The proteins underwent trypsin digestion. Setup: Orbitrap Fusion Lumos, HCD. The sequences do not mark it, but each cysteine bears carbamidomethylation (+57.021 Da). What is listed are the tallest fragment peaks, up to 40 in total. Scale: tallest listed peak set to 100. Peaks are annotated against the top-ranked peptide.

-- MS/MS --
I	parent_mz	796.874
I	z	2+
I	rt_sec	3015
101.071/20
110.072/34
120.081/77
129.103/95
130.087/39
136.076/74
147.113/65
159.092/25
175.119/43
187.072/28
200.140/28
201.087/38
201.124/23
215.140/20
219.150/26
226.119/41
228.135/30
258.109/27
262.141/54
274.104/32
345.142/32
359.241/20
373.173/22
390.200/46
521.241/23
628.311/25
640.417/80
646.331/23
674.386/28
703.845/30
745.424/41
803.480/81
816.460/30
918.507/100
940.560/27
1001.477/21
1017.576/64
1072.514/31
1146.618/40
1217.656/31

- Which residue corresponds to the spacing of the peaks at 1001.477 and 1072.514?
  They sit 71.037 apart, and that matches alanine (A) (residue mass 71.037).

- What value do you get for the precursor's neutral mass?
  1591.733 Da. Working: subtract the proton mass 1.00728 from the m/z, then multiply by 2.

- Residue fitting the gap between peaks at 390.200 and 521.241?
  The difference is 131.041, which corresponds to methionine (M), residue mass 131.040.

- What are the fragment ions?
  y1 = 147.11, y2 = 262.14, y4 = 390.20, y5 = 521.24, y12^2+ = 646.33, y13^2+ = 703.85, b2 = 187.07, b9 = 1001.48, b10 = 1072.51, y1-H2O = 129.10, y1-NH3 = 130.09, y4-NH3 = 373.17, a3 = 274.10

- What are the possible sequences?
  1. ADDVLREAMAMGADK 0.99